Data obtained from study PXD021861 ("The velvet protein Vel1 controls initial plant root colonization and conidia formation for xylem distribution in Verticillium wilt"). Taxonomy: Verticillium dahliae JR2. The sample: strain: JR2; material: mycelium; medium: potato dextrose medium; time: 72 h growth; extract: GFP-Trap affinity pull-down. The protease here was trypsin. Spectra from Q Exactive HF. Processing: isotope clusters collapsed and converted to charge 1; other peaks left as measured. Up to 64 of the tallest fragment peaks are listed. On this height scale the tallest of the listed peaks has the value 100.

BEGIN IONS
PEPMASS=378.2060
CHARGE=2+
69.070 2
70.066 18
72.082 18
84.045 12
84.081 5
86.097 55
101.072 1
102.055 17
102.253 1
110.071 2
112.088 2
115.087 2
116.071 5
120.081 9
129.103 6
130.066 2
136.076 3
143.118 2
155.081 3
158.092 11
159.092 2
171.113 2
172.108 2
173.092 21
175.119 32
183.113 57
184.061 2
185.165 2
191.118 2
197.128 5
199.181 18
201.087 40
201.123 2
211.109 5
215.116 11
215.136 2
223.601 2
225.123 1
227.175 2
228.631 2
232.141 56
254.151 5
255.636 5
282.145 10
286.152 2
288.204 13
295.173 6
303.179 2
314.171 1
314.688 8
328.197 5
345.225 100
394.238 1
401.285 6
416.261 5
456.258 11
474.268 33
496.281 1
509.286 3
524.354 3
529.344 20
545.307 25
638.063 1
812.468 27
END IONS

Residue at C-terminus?
R (arginine).

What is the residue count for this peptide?
The peptide is 7 residues long.

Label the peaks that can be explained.
175.119 y1 +R
232.141 y2 +G
345.225 y3 +L
474.268 y4 +E
545.307 y5 +A
211.109 b2 +(pyro)-QV
282.145 b3 +A
158.092 y1-NH3
215.116 y2-NH3
328.197 y3-NH3
456.258 y4-H2O
228.631 y4-H2O^2
84.045 a1
183.113 a2
254.151 a3
143.118 internal-VA-CO
171.113 internal-VA
173.092 internal-AE-CO
201.087 internal-AE
314.171 internal-AEL
72.082 imm(V)
86.097 imm(L/I)
101.072 imm(Q)
102.055 imm(E)
112.088 imm(R-NH3)

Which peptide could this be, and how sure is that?
(pyro)-QVAELGR, very strong, 99%

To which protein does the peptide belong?
pyridoxal 5'-phosphate synthase (glutamine hydrolyzing) (BJF96_g8177, A0A2J8EZP3), residues 225 to 231.

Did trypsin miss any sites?
Missed sites: 0.

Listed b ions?
b2 and b3.